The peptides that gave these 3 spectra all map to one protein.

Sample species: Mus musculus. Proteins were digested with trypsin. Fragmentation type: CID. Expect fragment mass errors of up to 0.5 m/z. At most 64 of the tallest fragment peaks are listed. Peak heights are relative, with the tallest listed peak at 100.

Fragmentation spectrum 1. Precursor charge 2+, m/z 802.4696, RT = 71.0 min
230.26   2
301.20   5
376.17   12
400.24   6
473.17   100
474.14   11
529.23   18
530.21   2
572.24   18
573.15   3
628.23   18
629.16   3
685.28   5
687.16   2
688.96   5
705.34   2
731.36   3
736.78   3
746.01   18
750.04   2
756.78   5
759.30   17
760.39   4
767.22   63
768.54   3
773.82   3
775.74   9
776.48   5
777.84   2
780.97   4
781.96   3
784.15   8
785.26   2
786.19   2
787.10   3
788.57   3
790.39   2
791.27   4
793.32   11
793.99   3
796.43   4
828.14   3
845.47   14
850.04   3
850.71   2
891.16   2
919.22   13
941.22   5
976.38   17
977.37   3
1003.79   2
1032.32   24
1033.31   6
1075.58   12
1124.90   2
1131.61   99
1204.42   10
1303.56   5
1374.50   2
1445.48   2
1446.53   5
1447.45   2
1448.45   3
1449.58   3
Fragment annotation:
| m/z | ion |
|---|---|
| 376.17 | y1 +K[TMT6plex] |
| 473.17 | y2 +P |
| 572.24 | y3 +V |
| 685.28 | y4 +I |
| 845.47 | y5 +C[Carbamidomethyl] |
| 976.38 | y6 +M |
| 1075.58 | y7 +V |
| 1204.42 | y8 +E |
| 1303.56 | y9 +V |
| 301.20 | b1 +[TMT6plex]-A |
| 400.24 | b2 +V |
| 529.23 | b3 +E |
| 628.23 | b4 +V |
| 759.30 | b5 +M |
| 919.22 | b6 +C[Carbamidomethyl] |
| 1032.32 | b7 +I |
| 1131.61 | b8 +V |
| 731.36 | a5 |
| 793.32 | parent-H2O(2+) |
| 474.14 | y2 13C |
| 530.21 | b3 13C |
| 573.15 | y3 13C |
| 629.16 | b4 13C |
| 760.39 | b5 13C |
| 977.37 | y6 13C |
| 1033.31 | b7 13C |
Sequence: [TMT6plex]-AVEVMC[Carbamidomethyl]IVPK[TMT6plex]
Confidence: 0.99
Other possibilities: none found

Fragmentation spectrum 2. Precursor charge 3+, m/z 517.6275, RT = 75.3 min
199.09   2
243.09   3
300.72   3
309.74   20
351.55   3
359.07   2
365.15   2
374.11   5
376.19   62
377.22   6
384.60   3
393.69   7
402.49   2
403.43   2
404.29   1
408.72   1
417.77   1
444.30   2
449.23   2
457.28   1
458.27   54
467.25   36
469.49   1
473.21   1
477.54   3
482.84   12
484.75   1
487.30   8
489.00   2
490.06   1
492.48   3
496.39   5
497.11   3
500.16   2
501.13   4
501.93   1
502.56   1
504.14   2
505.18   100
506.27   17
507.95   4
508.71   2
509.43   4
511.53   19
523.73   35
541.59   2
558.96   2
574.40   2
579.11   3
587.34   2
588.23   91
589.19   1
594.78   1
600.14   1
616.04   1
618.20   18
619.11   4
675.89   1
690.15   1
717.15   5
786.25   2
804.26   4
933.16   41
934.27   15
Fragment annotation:
| m/z | ion |
|---|---|
| 376.19 | y1 +K[TMT6plex] |
| 505.18 | y2 +E |
| 618.20 | y3 +L |
| 309.74 | y3(2+) |
| 374.11 | y4(2+) +E |
| 501.13 | b3 +[TMT6plex]-ASL |
| 717.15 | b5 +DT |
| 804.26 | b6 +S |
| 402.49 | b6(2+) |
| 933.16 | b7 +E |
| 467.25 | b7(2+) |
| 523.73 | b8(2+) +L |
| 588.23 | b9(2+) +E |
| 786.25 | b6-H2O |
| 393.69 | b6-H2O(2+) |
| 458.27 | b7-H2O(2+) |
| 579.11 | b9-H2O(2+) |
| 511.53 | parent-H2O(3+) |
| 377.22 | y1 13C |
| 501.93 | b3 13C |
| 506.27 | y2 13C |
| 619.11 | y3 13C |
| 934.27 | b7 13C |
Sequence: [TMT6plex]-ASLDTSELEK[TMT6plex]
Confidence: 0.99
Other possibilities: none found

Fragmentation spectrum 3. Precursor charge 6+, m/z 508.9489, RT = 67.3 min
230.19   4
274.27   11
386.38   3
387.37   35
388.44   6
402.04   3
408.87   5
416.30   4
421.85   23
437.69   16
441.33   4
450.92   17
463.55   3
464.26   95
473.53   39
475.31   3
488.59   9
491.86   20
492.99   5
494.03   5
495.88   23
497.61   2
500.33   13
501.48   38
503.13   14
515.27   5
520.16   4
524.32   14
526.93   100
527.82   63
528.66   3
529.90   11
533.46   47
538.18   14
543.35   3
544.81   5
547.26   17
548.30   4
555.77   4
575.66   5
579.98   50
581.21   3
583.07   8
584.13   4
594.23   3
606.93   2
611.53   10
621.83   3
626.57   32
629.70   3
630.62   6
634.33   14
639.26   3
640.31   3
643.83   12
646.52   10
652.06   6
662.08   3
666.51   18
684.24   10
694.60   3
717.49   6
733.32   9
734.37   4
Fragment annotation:
| m/z | ion |
|---|---|
| 274.27 | y2 +VR |
| 387.37 | y3 +L |
| 547.26 | y4 +C[Carbamidomethyl] |
| 733.32 | y5 +W |
| 473.53 | y7(2+) +PD |
| 646.52 | y13(3+) |
| 684.24 | y14(3+) +L |
| 450.92 | b6(2+) |
| 500.33 | b7(2+) +V |
| 388.44 | y3 13C |
| 548.30 | y4 13C |
| 734.37 | y5 13C |
Sequence: [TMT6plex]-RGQTVEVLERPHDK[TMT6plex]PDWC[Carbamidomethyl]LVR
Confidence: 0.99
Other possibilities: none found

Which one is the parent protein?
Triple functional domain protein (Trio, Q0KL02).